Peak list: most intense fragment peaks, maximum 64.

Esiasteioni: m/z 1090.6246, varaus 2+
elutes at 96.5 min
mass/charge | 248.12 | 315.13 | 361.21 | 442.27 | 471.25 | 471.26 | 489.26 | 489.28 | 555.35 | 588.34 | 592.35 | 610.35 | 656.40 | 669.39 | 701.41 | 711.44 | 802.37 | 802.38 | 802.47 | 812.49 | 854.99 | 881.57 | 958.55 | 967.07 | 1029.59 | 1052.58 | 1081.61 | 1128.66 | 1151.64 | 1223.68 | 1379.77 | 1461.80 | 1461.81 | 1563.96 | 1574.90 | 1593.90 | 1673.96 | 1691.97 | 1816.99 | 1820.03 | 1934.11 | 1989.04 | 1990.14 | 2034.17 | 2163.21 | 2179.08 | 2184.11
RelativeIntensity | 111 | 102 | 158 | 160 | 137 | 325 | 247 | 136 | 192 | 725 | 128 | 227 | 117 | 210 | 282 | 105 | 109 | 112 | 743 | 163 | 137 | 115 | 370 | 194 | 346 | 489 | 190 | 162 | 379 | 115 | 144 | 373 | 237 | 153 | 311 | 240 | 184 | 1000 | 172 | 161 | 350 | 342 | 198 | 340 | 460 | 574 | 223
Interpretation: ISLPAQSAGNLVAGVTIVQLTQ
Estimated confidence: 99%
Alternatives: none close
Elemental formula: C96H166N26O31 | Theoretical neutral mass: 2179.2212 Da | Explained intensity: 58% | Bonds covered: 11 of 21 | Order not shown by the fragments: I1-Q6, S7-L11, G14-V15
Explained peaks:
248.12 → y2
361.21 → y3
442.27 → internal TIVQ
471.26 → y4-H2O
489.26 → y4
588.34 → y5
592.35 → b6-H2O
610.35 → b6
701.41 → y6
802.47 → y7
958.55 → y9
1029.59 → y10
1052.58 → b11
1081.61 → p-H2O^2
1128.66 → y11
1151.64 → b12
1461.81 → b16-H2O
1574.90 → b17-H2O
1673.96 → b18-H2O
1691.97 → b18
1820.03 → b19
2034.17 → b21

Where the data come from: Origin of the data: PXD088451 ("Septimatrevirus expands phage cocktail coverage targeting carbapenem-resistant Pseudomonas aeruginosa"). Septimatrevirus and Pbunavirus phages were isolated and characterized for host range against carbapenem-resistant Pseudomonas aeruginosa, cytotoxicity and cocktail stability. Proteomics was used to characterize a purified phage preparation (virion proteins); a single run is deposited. The protease here was trypsin. Source instrument: timsTOF HT.